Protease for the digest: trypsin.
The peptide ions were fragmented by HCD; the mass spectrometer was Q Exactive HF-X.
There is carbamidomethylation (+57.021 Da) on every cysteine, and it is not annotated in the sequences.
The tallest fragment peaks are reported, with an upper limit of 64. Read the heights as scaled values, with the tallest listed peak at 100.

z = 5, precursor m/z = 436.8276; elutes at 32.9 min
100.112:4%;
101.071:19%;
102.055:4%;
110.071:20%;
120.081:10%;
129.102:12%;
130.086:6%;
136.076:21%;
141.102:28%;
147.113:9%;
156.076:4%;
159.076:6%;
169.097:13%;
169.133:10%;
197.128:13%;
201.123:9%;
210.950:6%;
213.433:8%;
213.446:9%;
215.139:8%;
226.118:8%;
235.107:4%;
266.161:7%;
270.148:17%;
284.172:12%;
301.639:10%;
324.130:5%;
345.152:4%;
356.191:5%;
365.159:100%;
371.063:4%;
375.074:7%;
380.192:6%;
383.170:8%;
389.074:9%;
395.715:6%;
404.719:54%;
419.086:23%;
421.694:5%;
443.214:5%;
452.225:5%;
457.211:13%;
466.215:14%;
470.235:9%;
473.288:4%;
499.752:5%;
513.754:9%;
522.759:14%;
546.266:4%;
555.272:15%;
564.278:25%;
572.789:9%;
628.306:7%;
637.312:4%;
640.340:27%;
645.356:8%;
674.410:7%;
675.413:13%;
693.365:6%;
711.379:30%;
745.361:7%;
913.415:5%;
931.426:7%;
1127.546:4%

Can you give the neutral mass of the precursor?
2179.102 Da = 5 × (m/z − 1.00728).

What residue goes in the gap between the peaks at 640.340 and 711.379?
The observed gap, 71.039, agrees with the residue mass of alanine (A), 71.037.

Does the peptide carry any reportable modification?
Yes. Mods: deamidation on N7.

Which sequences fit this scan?
ELHLDHN[Deamidated]ALTQVPAGLGEHK - probable

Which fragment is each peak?
101.07 [immonium Q]; 102.06 [a1]; 110.07 [immonium H]; 129.10 [y1-18]; 130.09 [y1-17]; 141.10 [internal-PA-28]; 147.11 [y1]; 169.10 [internal-PA]; 169.13 [internal-VP-28]; 197.13 [internal-VP]; 215.14 [a2]; 226.12 [internal-PAG]; 266.16 [y2-18]; 270.15 [y8(3+)]; 284.17 [y2]; 324.13 [internal-HN[Deamidated]A]; 356.19 [y7(2+)]; 380.19 [b3]; 395.72 [y8-18(2+)]; 404.72 [y8(2+)]; 421.69 [b7-18(2+)]; 452.23 [y4-18]; 457.21 [b8-18(2+)]; 466.22 [b8(2+)]; 470.24 [y4]; 513.75 [b9-18(2+)]; 522.76 [b9(2+)]; 564.28 [b10-18(2+)]; 628.31 [b11-18(2+)]; 637.31 [b11(2+)]; 640.34 [y6]; 693.37 [y7-18]; 711.38 [y7]; 745.36 [b6]; 913.42 [b8-18]; 931.43 [b8]; 1127.55 [b10-18]